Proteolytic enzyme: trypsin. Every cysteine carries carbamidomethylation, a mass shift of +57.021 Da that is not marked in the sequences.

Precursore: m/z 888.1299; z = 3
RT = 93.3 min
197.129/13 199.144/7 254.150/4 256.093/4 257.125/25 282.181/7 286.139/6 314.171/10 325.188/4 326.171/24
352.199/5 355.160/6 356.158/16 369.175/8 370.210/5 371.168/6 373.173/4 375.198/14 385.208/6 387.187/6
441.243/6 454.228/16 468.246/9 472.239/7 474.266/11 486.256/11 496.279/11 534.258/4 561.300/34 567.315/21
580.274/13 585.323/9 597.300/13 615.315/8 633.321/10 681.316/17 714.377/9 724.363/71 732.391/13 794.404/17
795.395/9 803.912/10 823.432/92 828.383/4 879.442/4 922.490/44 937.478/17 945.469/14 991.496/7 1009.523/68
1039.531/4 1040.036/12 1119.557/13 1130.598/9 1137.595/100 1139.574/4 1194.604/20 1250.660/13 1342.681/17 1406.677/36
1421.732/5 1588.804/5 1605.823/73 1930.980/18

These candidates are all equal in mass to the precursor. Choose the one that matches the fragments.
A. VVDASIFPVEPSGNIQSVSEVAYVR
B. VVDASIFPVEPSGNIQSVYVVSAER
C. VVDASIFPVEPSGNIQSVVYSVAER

C = VVDASIFPVEPSGNIQSVVYSVAER. Matched b and y ion counts: 16 for A, 18 for B and 20 for C.

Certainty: 99%
Peak identities: 375.20 is y3, 474.27 is y4, 561.30 is y5, 724.36 is y6, 823.43 is y7, 922.49 is y8, 1009.52 is y9, 1137.60 is y10, 1250.66 is y11, 1421.73 is y13, 1605.82 is y15, 1930.98 is y18, 1039.53 is y19^2, 1139.57 is y21^2, 199.14 is b2, 314.17 is b3, 385.21 is b4, 472.24 is b5, 585.32 is b6, 732.39 is b7, 1588.80 is y15-NH3, 794.40 is y15-H2O^2, 1130.60 is y21-H2O^2, 454.23 is b5-H2O, 567.32 is b6-H2O, 714.38 is b7-H2O, 197.13 is internal PV, 286.14 is internal VDA, 326.17 is internal PVE, 356.16 is internal PSGN, 373.17 is internal VDAS, 387.19 is internal DASI, 597.30 is internal PSGNIQ
Likely interfering peptide: QGALPDPELIFDSVM(ox)K (2+), giving 257.13 is b3, 370.21 is b4, 1194.60 is y10, 1406.68 is y12